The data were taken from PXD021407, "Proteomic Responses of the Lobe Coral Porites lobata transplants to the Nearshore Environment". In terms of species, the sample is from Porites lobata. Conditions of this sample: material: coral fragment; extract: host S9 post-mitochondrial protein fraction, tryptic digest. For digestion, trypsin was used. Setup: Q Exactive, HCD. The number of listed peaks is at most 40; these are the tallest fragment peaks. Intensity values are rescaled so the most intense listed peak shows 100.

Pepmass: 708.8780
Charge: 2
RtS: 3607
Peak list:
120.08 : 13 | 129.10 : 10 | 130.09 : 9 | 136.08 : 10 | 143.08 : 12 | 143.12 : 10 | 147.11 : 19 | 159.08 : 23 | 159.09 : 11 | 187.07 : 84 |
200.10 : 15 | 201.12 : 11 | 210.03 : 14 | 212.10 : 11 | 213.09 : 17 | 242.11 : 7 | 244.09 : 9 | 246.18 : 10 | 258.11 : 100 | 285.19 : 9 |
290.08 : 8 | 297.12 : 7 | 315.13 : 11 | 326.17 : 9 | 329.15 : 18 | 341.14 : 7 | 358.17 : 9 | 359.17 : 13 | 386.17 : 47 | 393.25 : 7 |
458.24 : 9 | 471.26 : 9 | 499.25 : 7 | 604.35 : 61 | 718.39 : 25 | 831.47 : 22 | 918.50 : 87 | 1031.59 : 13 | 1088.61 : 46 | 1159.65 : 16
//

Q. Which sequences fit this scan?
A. DAAAGISLNPNFVK 0.99

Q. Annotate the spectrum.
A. 147.11 y1+, 246.18 y2+, 393.25 y3+, 604.35 y5+, 718.39 y6+, 831.47 y7+, 918.50 y8+, 1031.59 y9+, 1088.61 y10+, 1159.65 y11+, 187.07 b2+, 258.11 b3+, 329.15 b4+, 386.17 b5+, 499.25 b6+, 129.10 y1-H2O+, 130.09 y1-NH3+, 159.08 a2+, 358.17 a5+, 471.26 a6+, 143.08 internal AA, 200.10 internal AAG, 201.12 internal IS, 212.10 internal NP, 359.17 internal PNF, 458.24 internal PNFV, 120.08 imm(F)

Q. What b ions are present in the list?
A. b2, b3, b4, b5 and b6.

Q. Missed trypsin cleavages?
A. No missed cleavages.

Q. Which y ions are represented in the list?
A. y1, y2, y3, y5, y6, y7, y8, y9, y10 and y11.